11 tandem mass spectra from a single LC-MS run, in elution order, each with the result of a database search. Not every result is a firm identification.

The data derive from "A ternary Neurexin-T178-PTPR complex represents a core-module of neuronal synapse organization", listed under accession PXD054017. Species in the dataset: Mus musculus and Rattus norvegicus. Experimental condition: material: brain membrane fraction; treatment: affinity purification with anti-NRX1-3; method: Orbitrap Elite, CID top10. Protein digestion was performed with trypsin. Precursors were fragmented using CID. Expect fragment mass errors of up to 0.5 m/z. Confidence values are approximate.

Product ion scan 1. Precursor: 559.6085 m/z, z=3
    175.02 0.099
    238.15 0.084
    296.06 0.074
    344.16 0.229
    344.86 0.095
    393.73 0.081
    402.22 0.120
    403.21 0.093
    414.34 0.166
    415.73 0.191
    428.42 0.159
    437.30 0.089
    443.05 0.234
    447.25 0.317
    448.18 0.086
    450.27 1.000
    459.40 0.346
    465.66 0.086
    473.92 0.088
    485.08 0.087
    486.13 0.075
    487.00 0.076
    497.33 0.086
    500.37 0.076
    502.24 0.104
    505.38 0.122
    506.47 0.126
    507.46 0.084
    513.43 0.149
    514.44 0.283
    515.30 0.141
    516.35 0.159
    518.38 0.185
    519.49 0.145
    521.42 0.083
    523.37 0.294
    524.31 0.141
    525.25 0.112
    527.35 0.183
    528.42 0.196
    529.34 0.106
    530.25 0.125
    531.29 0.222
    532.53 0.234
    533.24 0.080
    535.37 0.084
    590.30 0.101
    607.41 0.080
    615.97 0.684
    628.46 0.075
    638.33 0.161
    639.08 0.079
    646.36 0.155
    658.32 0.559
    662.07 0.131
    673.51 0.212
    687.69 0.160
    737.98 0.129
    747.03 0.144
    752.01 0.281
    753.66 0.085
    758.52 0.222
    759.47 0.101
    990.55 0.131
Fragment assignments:
* 175.02 = y1
* 402.22 = y3
* 531.29 = y4
* 437.30 = y7^2+
* 465.66 = y8^2+
* 516.35 = y9^2+
* 615.97 = y11^2+
* 673.51 = y12^2+
* 747.03 = y13^2+
* 447.25 = b3
* 518.38 = b4
* 646.36 = b5
* 990.55 = b9
* 638.33 = b11^2+
* 752.01 = b13^2+
* 500.37 = b4-18
* 628.46 = b5-18
* 487.00 = b9-18^2+
* 448.18 = b3 iso1
Call: (+27.99)-RFDAQTGADREVQR
Probability correct: 85%
Alternatives: n/a
Molecular formula: C68H109N25O25
Theoretical neutral mass: 1675.8026 Da
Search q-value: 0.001

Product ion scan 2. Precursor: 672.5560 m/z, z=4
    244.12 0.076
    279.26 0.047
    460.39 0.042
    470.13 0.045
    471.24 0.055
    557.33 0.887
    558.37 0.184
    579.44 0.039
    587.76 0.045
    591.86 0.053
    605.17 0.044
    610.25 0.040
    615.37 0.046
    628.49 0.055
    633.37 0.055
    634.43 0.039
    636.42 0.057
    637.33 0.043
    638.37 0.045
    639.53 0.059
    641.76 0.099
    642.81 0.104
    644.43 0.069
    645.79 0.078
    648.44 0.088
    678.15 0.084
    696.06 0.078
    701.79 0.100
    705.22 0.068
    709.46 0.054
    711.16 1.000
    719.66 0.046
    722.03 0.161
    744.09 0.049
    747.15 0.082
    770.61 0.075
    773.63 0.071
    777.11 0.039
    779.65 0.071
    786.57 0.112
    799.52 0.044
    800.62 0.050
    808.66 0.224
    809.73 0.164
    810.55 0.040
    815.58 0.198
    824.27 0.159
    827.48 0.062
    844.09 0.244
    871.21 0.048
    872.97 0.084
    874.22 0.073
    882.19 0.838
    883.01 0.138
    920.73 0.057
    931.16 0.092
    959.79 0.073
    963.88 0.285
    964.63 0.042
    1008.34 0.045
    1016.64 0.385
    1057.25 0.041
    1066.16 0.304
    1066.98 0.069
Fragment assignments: nothing assigned
Call: unassigned

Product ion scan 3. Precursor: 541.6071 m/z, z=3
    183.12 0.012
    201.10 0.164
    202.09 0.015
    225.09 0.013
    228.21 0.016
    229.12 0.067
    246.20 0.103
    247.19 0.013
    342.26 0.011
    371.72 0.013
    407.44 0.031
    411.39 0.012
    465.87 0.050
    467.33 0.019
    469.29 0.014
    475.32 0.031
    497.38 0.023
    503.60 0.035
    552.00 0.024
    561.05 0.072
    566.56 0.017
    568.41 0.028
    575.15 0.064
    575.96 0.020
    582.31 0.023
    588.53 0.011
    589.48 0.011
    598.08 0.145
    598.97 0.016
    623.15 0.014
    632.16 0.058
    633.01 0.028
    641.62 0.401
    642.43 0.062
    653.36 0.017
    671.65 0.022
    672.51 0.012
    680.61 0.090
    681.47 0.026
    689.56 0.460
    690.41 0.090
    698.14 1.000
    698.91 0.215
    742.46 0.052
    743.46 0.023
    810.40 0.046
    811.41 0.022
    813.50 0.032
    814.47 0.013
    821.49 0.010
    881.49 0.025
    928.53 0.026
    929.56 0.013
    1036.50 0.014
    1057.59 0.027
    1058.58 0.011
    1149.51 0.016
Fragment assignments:
* 246.20 = y2
* 475.32 = y4
* 742.46 = y7
* 813.50 = y8
* 407.44 = y8^2+
* 928.53 = y9
* 1057.59 = y10
* 598.08 = y11^2+
* 641.62 = y12^2+
* 698.14 = y13^2+
* 229.12 = b2
* 810.40 = b7
* 881.49 = b8
* 689.56 = b13^2+
* 680.61 = b13-18^2+
* 201.10 = a2
* 743.46 = y7 iso1
* 811.41 = b7 iso1
* 814.47 = y8 iso1
* 929.56 = y9 iso1
* 1058.58 = y10 iso1
Call: DLLSHEDAAT(-18.01)LNDVK
Probability correct: 85%
Alternatives: n/a
Molecular formula: C69H111N19O26
Theoretical neutral mass: 1621.7948 Da
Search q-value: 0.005

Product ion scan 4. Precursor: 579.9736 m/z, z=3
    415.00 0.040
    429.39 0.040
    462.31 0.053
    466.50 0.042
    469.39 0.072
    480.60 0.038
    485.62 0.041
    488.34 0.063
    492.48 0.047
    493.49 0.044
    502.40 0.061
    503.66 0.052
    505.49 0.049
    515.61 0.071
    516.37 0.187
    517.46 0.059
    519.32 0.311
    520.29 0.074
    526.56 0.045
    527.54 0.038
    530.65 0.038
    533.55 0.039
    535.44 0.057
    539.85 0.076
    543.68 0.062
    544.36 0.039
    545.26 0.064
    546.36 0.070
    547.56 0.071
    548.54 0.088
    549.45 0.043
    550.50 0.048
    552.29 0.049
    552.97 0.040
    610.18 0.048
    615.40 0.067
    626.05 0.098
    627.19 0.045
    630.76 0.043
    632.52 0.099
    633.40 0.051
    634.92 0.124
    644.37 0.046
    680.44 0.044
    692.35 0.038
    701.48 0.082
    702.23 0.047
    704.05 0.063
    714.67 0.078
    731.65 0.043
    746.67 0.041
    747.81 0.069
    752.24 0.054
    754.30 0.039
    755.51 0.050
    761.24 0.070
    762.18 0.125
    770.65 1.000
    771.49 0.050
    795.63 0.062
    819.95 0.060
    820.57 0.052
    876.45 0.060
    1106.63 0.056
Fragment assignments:
* 519.32 = y5
* 632.52 = y6
* 795.63 = y7
* 626.05 = y11^2+
* 770.65 = y14^2+
* 488.34 = b5
* 1106.63 = b10
* 520.29 = y5 iso1
* 633.40 = y6 iso1
Call: VVS(+27.99)SSIVDKYIGESAR
Probability correct: 30%
Alternatives: VVSS(+27.99)SIVDKYIGESAR (prob. 30%); VVSSS(+27.99)IVDKYIGESAR (prob. 30%)

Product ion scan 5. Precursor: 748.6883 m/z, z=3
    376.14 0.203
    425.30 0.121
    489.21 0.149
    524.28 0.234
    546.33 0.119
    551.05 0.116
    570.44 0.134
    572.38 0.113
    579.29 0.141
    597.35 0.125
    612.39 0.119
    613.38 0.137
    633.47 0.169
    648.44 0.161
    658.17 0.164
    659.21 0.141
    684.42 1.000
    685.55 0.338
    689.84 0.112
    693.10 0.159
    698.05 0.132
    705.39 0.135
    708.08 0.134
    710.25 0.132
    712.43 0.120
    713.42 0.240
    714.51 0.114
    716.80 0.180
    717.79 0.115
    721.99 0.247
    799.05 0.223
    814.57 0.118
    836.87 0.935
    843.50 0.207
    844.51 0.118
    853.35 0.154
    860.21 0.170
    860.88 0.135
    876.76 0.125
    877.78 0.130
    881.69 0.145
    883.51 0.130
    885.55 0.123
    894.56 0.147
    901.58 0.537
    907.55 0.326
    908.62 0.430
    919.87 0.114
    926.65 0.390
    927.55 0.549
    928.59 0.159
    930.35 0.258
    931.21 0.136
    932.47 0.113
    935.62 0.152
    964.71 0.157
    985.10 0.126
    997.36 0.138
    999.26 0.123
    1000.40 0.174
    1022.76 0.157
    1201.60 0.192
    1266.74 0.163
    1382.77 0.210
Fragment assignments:
* 524.28 = y4
* 843.50 = y7
* 930.35 = y8
* 693.10 = y12^2+
* 814.57 = y14^2+
* 885.55 = y16^2+
* 546.33 = b5
* 860.21 = b8
* 1201.60 = b11
* 860.88 = b16^2+
* 999.26 = b18^2+
* 844.51 = y7 iso1
* 931.21 = y8 iso1
Call: NISC(+57.02)AAQDPEDLSTFAYITK
Probability correct: 85%
Alternatives: n/a
Molecular formula: C97H150N24O35S
Theoretical neutral mass: 2243.0416 Da

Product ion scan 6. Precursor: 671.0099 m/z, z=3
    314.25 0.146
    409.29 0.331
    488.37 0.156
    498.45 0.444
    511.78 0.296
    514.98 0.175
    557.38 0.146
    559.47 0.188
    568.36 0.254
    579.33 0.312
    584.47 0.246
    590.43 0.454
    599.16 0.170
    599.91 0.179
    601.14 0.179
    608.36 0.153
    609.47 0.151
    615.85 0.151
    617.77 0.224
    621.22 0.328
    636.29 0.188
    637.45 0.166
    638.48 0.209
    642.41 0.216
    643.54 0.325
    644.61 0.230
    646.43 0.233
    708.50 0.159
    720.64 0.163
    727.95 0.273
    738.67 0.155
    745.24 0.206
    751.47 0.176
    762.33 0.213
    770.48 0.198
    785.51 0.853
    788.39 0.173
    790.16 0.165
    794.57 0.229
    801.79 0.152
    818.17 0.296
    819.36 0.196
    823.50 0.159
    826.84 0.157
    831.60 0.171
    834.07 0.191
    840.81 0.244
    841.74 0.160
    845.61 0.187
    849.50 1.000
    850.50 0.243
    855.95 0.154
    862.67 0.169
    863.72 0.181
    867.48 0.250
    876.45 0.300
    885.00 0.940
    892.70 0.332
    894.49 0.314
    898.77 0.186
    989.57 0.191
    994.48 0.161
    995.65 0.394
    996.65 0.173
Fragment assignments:
* 409.29 = y3
* 579.33 = y5
* 708.50 = y6
* 823.50 = y7
* 894.49 = y8
* 511.78 = y9^2+
* 568.36 = y10^2+
* 646.43 = y12^2+
* 727.95 = y13^2+
* 785.51 = y14^2+
* 849.50 = y15^2+
* 885.00 = y16^2+
* 590.43 = y16^3+
* 314.25 = b3
* 557.38 = b5
* 989.57 = b9
* 845.61 = b16^2+
* 643.54 = b12-18^2+
* 559.47 = b10^2+ or y10-18^2+
Call: (+27.99)-TIAQDYGVLKADEGISFR
Probability correct: 80%
Alternatives: T(+27.99)IAQDYGVLKADEGISFR (prob. 10%)

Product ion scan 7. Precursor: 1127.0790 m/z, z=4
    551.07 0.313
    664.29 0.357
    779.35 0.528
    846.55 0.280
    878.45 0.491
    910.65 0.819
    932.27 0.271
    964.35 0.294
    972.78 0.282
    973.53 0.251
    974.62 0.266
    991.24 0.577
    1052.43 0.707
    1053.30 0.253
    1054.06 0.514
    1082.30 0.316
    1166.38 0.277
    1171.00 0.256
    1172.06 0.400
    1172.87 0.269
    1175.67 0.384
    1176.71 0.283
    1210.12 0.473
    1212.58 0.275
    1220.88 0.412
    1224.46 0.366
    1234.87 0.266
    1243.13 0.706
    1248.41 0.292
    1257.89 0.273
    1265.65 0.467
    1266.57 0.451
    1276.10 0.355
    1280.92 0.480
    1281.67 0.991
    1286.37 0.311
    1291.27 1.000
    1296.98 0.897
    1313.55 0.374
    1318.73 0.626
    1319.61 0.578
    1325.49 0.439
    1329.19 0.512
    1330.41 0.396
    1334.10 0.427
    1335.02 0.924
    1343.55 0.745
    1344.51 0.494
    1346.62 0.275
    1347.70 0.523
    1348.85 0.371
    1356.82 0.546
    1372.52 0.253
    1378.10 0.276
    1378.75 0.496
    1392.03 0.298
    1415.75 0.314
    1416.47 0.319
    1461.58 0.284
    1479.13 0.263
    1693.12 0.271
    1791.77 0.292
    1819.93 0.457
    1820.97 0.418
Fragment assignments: nothing assigned
Call: none found

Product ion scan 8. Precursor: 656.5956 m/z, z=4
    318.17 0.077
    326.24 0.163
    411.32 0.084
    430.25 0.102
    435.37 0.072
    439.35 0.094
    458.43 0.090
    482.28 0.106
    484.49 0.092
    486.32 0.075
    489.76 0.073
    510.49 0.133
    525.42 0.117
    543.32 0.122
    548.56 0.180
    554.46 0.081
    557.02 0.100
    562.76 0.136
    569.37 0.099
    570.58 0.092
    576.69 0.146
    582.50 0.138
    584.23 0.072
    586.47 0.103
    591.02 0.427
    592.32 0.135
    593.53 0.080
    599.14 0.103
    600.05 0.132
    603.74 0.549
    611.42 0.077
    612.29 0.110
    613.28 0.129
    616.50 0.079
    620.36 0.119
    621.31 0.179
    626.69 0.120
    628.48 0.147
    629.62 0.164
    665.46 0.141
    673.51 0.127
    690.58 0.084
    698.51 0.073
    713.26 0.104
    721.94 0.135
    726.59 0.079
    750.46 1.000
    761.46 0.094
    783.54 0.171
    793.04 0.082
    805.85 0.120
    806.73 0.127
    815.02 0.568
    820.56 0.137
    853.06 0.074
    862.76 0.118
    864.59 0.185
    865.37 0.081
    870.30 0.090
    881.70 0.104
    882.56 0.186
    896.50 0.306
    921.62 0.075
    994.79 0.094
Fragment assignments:
* 548.56 = y5
* 435.37 = y8^2+
* 600.05 = y11^2+
* 665.46 = y12^2+
* 721.94 = y13^2+
* 815.02 = y15^2+
* 864.59 = y16^2+
* 726.59 = b6
* 783.54 = b7
* 896.50 = b8
* 698.51 = a6
* 750.46 = y14^2+ or b21^3+
Call: VIHDNFGIVEGLMT(+27.99)TVHAITATQK
Probability correct: 15%
Alternatives: VIHDNFGIVEGLMTT(+27.99)VHAITATQK (prob. 15%)

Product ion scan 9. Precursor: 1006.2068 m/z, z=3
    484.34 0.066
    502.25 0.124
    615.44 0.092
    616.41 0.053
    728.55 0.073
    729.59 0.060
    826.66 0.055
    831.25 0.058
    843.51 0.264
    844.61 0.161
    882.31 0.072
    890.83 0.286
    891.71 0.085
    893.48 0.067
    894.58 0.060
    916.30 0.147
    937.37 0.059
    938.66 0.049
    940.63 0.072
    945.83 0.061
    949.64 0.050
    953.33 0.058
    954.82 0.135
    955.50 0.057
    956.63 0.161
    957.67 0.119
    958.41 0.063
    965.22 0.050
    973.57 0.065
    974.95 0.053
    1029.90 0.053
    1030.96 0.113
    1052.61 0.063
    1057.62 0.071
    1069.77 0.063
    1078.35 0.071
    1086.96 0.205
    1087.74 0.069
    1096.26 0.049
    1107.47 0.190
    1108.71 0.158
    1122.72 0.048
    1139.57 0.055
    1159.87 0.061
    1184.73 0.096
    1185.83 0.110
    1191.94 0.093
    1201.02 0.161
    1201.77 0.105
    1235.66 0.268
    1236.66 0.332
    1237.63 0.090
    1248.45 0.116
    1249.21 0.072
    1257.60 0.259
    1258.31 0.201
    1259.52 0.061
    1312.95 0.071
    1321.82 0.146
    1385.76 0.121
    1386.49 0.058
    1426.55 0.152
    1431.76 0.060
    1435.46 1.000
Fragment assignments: nothing assigned
Call: unassigned

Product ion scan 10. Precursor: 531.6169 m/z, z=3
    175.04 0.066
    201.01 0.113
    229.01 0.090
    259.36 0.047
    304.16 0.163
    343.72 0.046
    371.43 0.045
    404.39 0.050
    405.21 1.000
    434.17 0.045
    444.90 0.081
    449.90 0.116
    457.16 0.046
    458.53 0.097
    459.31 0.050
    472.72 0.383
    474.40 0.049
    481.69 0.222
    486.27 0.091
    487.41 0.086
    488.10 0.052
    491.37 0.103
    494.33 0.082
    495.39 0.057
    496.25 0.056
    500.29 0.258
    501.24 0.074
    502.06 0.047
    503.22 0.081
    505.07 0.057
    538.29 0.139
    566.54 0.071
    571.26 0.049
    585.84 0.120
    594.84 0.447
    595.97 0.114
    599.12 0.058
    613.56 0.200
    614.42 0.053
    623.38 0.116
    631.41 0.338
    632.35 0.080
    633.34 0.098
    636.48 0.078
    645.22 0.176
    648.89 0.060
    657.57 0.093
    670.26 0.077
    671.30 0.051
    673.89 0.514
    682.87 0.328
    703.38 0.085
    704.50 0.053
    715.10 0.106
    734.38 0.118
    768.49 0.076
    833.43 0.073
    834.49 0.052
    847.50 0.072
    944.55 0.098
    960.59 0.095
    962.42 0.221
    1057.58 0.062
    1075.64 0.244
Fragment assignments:
* 175.04 = y1
* 304.16 = y2
* 405.21 = y3
* 631.41 = y5
* 682.87 = y11^2+
* 229.01 = b2
* 703.38 = b6
* 962.42 = b8
* 481.69 = b8^2+
* 1075.64 = b9
* 538.29 = b9^2+
* 594.84 = b10^2+
* 645.22 = b11^2+
* 500.29 = y4-18
* 623.38 = y10-18^2+
* 673.89 = y11-18^2+
* 472.72 = b8-18^2+
* 1057.58 = b9-18
* 585.84 = b10-18^2+
* 636.48 = b11-18^2+
Call: DLTD(-18.01)YLMKILTER
Probability correct: 65%
Alternatives: DLT(-18.01)DYLMKILTER (prob. 10%)

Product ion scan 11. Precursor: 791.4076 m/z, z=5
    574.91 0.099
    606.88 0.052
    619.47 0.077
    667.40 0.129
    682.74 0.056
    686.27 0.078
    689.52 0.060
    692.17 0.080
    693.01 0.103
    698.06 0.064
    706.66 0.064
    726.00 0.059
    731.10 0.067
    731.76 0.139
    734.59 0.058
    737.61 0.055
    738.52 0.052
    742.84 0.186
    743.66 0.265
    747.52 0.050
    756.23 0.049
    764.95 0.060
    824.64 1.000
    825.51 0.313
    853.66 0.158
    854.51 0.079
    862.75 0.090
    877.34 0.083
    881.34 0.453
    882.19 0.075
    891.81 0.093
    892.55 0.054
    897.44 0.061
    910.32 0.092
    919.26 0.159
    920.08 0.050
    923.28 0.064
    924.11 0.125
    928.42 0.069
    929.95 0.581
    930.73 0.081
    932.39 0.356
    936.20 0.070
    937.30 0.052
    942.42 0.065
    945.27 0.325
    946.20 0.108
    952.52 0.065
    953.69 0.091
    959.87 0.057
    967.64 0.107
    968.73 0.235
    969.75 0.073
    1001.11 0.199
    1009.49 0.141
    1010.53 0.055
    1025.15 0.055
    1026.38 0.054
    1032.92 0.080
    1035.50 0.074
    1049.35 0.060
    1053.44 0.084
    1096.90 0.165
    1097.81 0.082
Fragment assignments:
* 897.44 = y7
* 693.01 = y11^2+
* 743.66 = y12^2+
* 1009.49 = y16^2+
* 929.95 = y23^3+
* 967.64 = y24^3+
* 881.34 = b8
* 952.52 = b9
* 1053.44 = b10
* 862.75 = b16^2+
* 919.26 = b17^2+
* 968.73 = b18^2+
* 1032.92 = b19^2+
* 1096.90 = b20^2+
* 1035.50 = b10-18
* 853.66 = y21^3+ or b16-18^2+
* 882.19 = b8 iso1
Call: DLLSHEDAATLNDVKTLVQQLYTTLC(+57.02)IEQHQLN(+0.98)K
Probability correct: 40%
Alternatives: DLLSHEDAATLNDVKTLVQQLYTTLC(+57.02)IEQHQ(+0.98)LNK (prob. 15%); DLLSHEDAATLNDVKTLVQQLYTTLC(+57.02)IEQ(+0.98)HQLNK (prob. 15%); DLLSHEDAATLN(+0.98)DVKTLVQQLYTTLC(+57.02)IEQHQLNK (prob. 10%)